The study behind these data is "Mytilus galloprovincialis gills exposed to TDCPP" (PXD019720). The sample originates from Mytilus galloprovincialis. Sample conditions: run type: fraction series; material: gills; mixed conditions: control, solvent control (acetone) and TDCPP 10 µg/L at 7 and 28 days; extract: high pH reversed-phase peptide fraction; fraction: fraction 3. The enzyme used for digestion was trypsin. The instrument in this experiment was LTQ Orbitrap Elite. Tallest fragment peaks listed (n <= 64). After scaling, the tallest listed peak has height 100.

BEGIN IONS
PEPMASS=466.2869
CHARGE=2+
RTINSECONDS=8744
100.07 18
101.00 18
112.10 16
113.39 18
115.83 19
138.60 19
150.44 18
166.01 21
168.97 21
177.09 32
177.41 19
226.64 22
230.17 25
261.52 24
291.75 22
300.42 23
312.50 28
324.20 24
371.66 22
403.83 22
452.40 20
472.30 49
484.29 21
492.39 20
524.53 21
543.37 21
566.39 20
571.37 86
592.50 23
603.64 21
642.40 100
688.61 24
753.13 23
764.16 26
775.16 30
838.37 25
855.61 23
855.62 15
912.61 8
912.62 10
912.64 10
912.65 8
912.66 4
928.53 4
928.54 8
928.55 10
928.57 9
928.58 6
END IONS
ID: [+229.1629]-IEVALSA [80%]
Measured neutral mass: 930.559 Da
Identified fragments: 642.40 b4+, 571.37 b3+, 472.30 b2+, 177.09 y2+, 230.17 whole tag, 543.37 a3+